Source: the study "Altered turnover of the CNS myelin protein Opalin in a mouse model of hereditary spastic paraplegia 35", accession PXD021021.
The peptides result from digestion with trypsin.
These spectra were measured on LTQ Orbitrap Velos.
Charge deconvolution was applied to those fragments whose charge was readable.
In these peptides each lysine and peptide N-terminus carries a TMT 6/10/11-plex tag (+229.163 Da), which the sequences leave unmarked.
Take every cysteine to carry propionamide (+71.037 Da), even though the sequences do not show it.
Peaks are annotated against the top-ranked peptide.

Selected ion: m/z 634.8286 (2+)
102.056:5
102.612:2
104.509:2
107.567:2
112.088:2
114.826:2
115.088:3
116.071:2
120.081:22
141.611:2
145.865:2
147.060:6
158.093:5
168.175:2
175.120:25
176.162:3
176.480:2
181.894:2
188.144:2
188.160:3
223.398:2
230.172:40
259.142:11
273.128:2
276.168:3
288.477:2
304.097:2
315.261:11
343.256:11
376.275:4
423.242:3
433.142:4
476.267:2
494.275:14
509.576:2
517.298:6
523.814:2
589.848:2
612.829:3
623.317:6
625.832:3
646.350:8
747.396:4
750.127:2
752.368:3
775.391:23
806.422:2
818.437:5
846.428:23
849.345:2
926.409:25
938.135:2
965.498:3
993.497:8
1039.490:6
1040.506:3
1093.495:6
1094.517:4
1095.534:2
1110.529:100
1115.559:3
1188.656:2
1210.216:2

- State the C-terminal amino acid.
  Arginine [R].

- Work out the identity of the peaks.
  175.12 -> y1 +R, 276.17 -> y2 +T, 423.24 -> y3 +F, 494.28 -> y4 +A, 623.32 -> y5 +E, 752.37 -> y6 +E, 926.41 -> y7 +C, 343.26 -> b1 +I, 517.30 -> b2 +C, 646.35 -> b3 +E, 775.39 -> b4 +E, 846.43 -> b5 +A, 993.50 -> b6 +F, 158.09 -> y1-NH3, 259.14 -> y2-NH3, 476.27 -> y4-H2O, 315.26 -> a1, 747.40 -> a4, 818.44 -> a5, 965.50 -> a6, 625.83 -> parent-H2O++, 304.10 -> int. CE, 433.14 -> int. CEE, 102.06 -> imm(E), 112.09 -> imm(R-NH3), 120.08 -> imm(F), 230.17 -> tag ion

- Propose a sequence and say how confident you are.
  ICEEAFTR (confident, 99%)